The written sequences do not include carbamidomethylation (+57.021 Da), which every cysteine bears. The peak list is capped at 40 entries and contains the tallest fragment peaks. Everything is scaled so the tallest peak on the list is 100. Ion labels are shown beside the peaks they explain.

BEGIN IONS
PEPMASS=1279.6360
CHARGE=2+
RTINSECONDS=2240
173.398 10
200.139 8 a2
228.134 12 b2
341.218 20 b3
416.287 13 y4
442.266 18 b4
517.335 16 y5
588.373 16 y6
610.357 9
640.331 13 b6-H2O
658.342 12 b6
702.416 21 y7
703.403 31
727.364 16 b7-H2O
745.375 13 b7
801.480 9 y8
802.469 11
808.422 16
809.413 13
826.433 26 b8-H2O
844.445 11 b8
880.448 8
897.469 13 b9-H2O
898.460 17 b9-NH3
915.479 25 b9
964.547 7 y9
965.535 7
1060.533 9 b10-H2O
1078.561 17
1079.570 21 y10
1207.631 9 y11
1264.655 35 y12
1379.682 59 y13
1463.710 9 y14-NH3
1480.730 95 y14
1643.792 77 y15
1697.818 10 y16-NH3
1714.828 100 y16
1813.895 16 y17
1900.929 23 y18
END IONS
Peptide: NLLTSESVAYTN(deam)GQN(deam)YVNATGLVK
Conf.: tentative, 55%
Other possibilities: NLLTSESVAYTN(deam)GQNYVN(deam)ATGLVK - tentative, 40%

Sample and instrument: Taxon: Ferrimicrobium acidiphilum DSM 19497. Sample conditions: run type: fraction series; strain: DSM 19497; material: cells; fraction: basic reverse phase fraction 10. Proteins were proteolysed with trypsin. Fragment spectra were generated by HCD and measured on Orbitrap Fusion.